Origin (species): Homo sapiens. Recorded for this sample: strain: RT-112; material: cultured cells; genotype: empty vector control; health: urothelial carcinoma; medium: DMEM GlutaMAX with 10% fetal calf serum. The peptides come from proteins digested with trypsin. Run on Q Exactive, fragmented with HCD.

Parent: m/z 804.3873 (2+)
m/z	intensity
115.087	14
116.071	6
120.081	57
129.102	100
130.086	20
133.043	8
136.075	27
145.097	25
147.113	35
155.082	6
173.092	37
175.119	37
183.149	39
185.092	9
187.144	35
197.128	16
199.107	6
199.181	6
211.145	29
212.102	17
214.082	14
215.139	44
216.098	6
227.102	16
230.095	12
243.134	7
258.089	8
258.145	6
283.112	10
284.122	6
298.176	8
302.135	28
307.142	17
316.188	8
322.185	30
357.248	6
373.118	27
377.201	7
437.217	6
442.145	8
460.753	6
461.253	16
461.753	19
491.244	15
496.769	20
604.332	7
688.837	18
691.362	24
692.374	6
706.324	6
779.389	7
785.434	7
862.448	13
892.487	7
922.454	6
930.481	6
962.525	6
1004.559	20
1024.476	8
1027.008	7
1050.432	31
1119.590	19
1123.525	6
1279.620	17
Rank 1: GSSPC[+57.0215]DSLLSLNTEK
How sure: 0.99
Could also be: none
Modifications: carbamidomethylation on C5
Formula: C65H110N18O27S
Theoretical neutral mass: 1606.7509 Da
Precursor mass error: +5.7 ppm
Explained intensity: 28%
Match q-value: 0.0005
From protein: Tetratricopeptide repeat protein 13 (TTC13, Q8NBP0)
Protein's organism: Homo sapiens
Residues whose order the peaks leave open: G1-S3, S7-L9, T13-E14
Interpreted peaks:
| m/z | ion |
|---|---|
| 147.113 | y1 |
| 377.201 | y3 |
| 491.244 | y4 |
| 604.332 | y5 |
| 691.362 | y6 |
| 1004.559 | y9 |
| 1119.590 | y10 |
| 1279.620 | y11 |
| 688.837 | y12++ |
| 129.102 | y1-H2O |
| 130.086 | y1-NH3 |
| 258.145 | y2-H2O |
| 214.082 | b3-H2O |
| 133.043 | imm C(cam) |